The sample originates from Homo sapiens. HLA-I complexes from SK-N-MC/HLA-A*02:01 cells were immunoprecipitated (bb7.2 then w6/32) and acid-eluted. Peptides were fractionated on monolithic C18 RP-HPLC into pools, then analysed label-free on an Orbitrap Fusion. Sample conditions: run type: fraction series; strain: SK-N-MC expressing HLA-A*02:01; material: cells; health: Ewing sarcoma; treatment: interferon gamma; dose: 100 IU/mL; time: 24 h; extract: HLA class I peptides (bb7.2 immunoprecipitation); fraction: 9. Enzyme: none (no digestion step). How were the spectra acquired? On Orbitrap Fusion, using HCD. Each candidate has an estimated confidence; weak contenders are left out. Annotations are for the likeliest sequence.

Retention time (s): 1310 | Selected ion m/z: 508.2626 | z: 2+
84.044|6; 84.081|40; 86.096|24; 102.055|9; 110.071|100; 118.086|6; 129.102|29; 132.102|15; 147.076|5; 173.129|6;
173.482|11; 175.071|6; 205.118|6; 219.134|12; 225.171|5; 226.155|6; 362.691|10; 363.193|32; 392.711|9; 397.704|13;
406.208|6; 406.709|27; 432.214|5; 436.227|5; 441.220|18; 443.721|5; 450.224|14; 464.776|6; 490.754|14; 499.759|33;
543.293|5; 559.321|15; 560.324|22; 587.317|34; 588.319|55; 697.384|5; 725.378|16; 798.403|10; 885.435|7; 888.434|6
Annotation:
118.086	y1
205.118	y2
587.317	b5
362.691	b6^2
406.208	b7^2
559.321	a5
84.044	Imm-E-H2O
86.096	Imm-L/I
102.055	Imm-E
110.071	Imm-H
Candidate sequences:
1. RLSTEHSSV	0.95
Molecular formula: C41H70N14O16; Monoisotopic mass: 1014.5094 Da; Observed mass: 1014.511 Da